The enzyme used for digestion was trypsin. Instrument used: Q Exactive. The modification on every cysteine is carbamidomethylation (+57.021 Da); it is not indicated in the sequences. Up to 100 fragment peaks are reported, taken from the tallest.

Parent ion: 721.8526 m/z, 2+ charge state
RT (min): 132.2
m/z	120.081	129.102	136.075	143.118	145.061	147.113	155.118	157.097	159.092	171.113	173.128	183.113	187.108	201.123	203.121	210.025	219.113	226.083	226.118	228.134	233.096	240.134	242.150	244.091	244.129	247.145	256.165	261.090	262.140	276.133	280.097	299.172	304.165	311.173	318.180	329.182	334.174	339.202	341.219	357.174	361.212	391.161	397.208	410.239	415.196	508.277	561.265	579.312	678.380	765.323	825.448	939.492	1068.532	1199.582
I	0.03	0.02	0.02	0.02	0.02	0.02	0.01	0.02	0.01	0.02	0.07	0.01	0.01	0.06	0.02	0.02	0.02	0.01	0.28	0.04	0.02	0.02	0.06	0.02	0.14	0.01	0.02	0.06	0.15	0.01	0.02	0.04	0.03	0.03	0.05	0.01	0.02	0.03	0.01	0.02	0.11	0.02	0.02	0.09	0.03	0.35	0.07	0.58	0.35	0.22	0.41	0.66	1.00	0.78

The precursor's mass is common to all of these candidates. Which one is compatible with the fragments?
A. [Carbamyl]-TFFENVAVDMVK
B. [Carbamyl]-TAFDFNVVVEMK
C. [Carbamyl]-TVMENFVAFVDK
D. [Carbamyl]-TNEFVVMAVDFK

Option C. Matched b and y ions per candidate: 2 for A, 2 for B, 13 for C and 4 for D.

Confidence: fairly confident
Peak identities: 147.113 [y_1] | 262.140 [y_2] | 361.212 [y_3] | 508.277 [y_4] | 579.312 [y_5] | 678.380 [y_6] | 825.448 [y_7] | 939.492 [y_8] | 1068.532 [y_9] | 1199.582 [y_10] | 145.061 [b_1] | 244.129 [b_2] | 765.323 [b_6] | 129.102 [y_1-H2O] | 226.118 [b_2-H2O] | 143.118 [internal-VA-CO] | 171.113 [internal-VA] | 219.113 [internal-AF] | 226.083 [internal-EN-H2O] | 233.096 [internal-ME-CO] | 244.091 [internal-EN] | 247.145 [internal-FV] | 261.090 [internal-ME] | 318.180 [internal-FVA] | 391.161 [internal-ENF] | 120.081 [imm(F)]